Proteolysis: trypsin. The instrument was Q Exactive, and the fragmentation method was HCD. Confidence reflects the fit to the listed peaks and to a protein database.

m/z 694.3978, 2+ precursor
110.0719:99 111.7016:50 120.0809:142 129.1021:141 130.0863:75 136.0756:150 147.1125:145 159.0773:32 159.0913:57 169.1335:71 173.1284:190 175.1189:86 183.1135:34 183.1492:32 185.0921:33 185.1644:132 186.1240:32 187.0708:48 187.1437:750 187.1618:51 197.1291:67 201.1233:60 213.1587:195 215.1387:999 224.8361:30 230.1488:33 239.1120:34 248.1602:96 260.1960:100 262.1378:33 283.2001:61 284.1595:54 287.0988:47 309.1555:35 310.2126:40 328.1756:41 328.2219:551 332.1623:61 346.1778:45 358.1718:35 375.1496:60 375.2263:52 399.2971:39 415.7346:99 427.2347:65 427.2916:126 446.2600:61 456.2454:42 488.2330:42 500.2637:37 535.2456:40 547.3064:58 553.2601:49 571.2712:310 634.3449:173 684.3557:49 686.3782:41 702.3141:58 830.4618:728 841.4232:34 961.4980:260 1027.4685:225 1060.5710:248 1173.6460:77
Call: TLIVMPVSTADIK
Confidence: near certain
Modifications: none; Calculated mass: 1386.7792 Da; Share of listed intensity explained: 73%; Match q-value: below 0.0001; Observed mass: 1386.781 Da; Residues the ladder does not order: T1-L2, P6-V7
Peak identities:
m/z 215.14: b2
m/z 187.14: a2
m/z 830.46: y8
m/z 328.22: b3
m/z 571.27: int. PVSTAD
m/z 961.50: y9
m/z 1060.57: y10
m/z 213.16: int. IV
m/z 634.34: y6
m/z 147.11: y1
m/z 129.10: y1-H2O
m/z 185.16: int. IV-CO
m/z 427.29: b4
m/z 260.20: y2
m/z 415.73: y8 2+
m/z 1173.65: y11
m/z 130.09: y1-NH3
m/z 197.13: b2-H2O
m/z 427.23: int. VMPV
m/z 446.26: y4
m/z 375.15: int. STAD
m/z 547.31: y5
m/z 284.16: int. PVS
m/z 375.23: y3
m/z 187.07: int. AD
m/z 456.25: int. PVSTA
m/z 310.21: b3-H2O
m/z 399.30: a4
m/z 309.16: y6-NH3 2+
m/z 159.08: int. AD-CO